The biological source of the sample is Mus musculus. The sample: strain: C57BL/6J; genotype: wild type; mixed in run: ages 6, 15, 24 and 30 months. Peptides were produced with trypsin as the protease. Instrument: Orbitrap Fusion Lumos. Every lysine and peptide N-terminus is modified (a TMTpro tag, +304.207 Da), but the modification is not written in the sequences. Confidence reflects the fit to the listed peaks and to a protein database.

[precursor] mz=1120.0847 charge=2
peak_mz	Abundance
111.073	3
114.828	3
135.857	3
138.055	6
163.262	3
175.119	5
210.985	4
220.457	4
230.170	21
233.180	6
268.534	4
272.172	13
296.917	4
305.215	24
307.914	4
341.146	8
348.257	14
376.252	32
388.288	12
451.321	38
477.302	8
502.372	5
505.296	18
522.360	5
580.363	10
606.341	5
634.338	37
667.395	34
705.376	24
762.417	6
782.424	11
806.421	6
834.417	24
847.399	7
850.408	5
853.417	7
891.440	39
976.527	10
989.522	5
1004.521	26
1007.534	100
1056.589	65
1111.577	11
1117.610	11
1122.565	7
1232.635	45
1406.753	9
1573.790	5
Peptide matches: {"AEEAEGILDPQDSEK": 0.99}
Modified residues: only the fixed ones; Chemical formula: C83[13C]14H157N19[15N]4O36; Monoisotopic mass: 2238.1513 Da; Precursor error: +1.6 ppm; Explained intensity: 72%; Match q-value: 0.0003; Protein match: B box and SPRY domain-containing protein (Bspry, Q80YW5); Species: Mus musculus
Fragment annotation: 305.22 (whole tag), 341.15 (int DPQ), 348.26 (a1), 376.25 (b1), 451.32 (y1), 477.30 (a2), 505.30 (b2), 580.36 (y2), 606.34 (a3), 634.34 (b3), 667.40 (y3), 705.38 (b4), 782.42 (y4), 806.42 (a5), 834.42 (b5), 891.44 (b6), 976.53 (a7), 989.52 (y6-H2O), 1004.52 (b7), 1007.53 (y6), 1111.58 (precursor-NH3^2), 1117.61 (b8), 1122.57 (y7), 1232.64 (b9)